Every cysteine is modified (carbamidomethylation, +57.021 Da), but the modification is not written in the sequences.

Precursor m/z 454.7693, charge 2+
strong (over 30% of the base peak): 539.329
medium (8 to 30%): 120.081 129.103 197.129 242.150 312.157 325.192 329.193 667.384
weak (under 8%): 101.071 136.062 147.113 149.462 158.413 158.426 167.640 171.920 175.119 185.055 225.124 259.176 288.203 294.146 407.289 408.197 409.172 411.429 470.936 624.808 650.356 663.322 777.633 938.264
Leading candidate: AGIQPIPGR
Confidence: 95%
PTMs: none
Elemental formula: C40H69N13O11
Theoretical neutral mass: 907.5240 Da
Precursor error: +0.1 ppm
Explained intensity: 55%
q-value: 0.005
Peak annotations:
101.07: a2
175.12: y1
242.15: b3
329.19: y3
539.33: y5
650.36: y6-17
667.38: y6

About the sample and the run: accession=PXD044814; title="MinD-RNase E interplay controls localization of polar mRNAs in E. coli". Sample: Escherichia coli. The study asks which proteins localize E. coli mRNAs to the cell poles. Polar transcripts tagged with MS2 binding sites, or an untagged binding-site control, were expressed in a minicell-producing strain. Proteins bound to MS2-GFP were pulled down from purified minicells with anti-GFP and identified by LC-MS/MS. Experimental condition: strain: chi1488 (minicell-producing); material: minicells (cell poles); extract: anti-GFP pull-down of MS2-GFP-bound RNA, on-bead tryptic digest. Enzyme used for proteolysis: trypsin. Tandem mass spectra were obtained on Q Exactive Plus. Processing: isotope clusters collapsed and converted to charge 1; other peaks left as measured.